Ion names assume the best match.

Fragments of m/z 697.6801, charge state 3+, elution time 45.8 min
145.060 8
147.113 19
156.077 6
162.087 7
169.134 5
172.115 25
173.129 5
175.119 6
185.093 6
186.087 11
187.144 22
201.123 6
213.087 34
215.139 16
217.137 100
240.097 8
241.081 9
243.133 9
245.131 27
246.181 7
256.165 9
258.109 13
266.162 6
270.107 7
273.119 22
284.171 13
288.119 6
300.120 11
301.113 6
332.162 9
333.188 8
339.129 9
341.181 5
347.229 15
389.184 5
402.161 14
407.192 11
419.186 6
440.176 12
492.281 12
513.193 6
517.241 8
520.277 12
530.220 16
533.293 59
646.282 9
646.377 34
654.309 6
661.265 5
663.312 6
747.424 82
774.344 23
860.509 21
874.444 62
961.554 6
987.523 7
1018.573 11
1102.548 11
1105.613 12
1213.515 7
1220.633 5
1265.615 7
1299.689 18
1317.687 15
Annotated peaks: 147.113 y1; 246.181 y2; 347.229 y3; 533.293 y5; 646.377 y6; 747.424 y7; 860.509 y8; 961.554 y9; 1018.573 y10; 1105.613 y11; 1220.633 y12; 1317.687 y13; 245.131 b2; 332.162 b3; 389.184 b4; 517.241 b5; 646.282 b6; 774.344 b7; 1299.689 y13-H2O; 1213.515 b12-H2O; 217.137 a2; 145.060 internal-SG; 173.129 internal-IS-CO; 185.093 internal-PD-CO; 186.087 internal-GQ; 187.144 internal-TI-CO; 201.123 internal-IS; 213.087 internal-PD; 215.139 internal-TI; 240.097 internal-QE-H2O; 258.109 internal-QE; 270.107 internal-GET-H2O; 273.119 internal-SGQ; 288.119 internal-GET; 300.120 internal-PDS; 402.161 internal-SGQE
Candidate: MISGQEQPDSGTITLGETVK
Chance of being right: 0.99
Elemental formula: C87H147N23O34S
Calculated monoisotopic mass: 2090.0201 Da
Error: -0.8 ppm
Share of listed intensity explained: 69%
Bonds covered: 17 of 19
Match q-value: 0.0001
Source protein: Energy-dependent translational throttle protein EttA (ettA, P0A9W4)
Protein positions: 368-387
Species: Escherichia coli
Order not fixed by the main ion series: M1-I2, G16-E17

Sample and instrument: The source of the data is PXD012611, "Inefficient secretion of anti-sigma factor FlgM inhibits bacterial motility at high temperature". Source species: Escherichia coli. Conditions of this sample: run type: fraction series; material: cells; pool: peptides of all growth temperatures (37°C and 42°C); extract: high pH reversed-phase peptide fraction. Enzymatic digestion was performed using trypsin. Data acquired on Q Exactive.